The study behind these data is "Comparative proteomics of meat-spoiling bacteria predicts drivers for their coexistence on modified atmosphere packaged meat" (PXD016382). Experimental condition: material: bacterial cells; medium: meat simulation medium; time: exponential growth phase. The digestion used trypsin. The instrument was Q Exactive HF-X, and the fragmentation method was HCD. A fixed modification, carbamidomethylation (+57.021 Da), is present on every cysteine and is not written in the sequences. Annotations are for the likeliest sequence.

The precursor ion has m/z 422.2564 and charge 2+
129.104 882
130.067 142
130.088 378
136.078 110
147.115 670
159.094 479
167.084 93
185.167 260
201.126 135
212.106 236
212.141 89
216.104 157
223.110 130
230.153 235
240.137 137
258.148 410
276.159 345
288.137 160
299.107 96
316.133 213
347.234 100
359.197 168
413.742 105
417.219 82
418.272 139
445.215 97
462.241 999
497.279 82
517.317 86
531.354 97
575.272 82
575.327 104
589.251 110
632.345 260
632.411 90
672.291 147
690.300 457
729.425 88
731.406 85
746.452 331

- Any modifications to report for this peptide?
  The answer is no.

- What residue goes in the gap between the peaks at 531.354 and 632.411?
  The residue matching the gap of 101.057 is threonine (T), residue mass 101.048.

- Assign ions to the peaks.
  147.115 y1, 347.234 y3, 418.272 y4, 531.354 y5, 632.411 y6, 746.452 y7, 212.106 b2, 497.279 b5, 129.104 y1-H2O, 130.088 y1-NH3, 201.126 y4-NH3++, 729.425 y7-NH3, 413.742 precursor-NH3++

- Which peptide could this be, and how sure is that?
  PNTIASIK, 0.85; or PNTLASIK, 0.15
I/L variants: identical fragment masses.
Likely co-fragmented peptide: TKETDDIWEK (3+, m/z 422.21): 230.153 b2, 276.159 y2, 359.197 b3, 462.241 y3, 575.272 b5, 575.327 y4, 690.300 b6